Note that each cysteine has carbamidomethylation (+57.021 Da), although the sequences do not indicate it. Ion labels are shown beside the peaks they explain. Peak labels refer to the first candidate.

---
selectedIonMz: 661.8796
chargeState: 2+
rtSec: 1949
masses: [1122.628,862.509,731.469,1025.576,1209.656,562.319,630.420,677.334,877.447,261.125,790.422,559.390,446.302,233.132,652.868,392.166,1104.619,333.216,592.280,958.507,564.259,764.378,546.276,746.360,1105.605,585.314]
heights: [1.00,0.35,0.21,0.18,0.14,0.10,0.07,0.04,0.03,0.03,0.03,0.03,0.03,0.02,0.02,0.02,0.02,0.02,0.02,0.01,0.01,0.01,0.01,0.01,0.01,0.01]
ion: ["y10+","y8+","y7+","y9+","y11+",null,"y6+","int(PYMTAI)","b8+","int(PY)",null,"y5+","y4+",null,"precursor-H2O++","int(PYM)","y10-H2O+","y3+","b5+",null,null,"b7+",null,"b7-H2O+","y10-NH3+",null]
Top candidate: ISPYMTAIISVK
Confidence: secure, 99%
Alternatives: n/a
Molecular formula: C61H103N13O17S; Mass error: +9.9 ppm; Backbone bonds with an ion: 9 of 11; Neutral mass: 1321.745 Da

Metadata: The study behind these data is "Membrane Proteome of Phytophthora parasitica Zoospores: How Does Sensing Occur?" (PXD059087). The sample is from Phytophthora nicotianae. Recorded for this sample: material: zoospore flagella membrane fraction; time: zoospore stage; medium: V8 liquid medium, then 2% water agar for 7 days, zoospores released in water; extract: membrane-enriched (Mem-PER), SDS-PAGE gel band in-gel tryptic digest. Peptides were produced with trypsin as the protease. Data were collected on timsTOF Pro.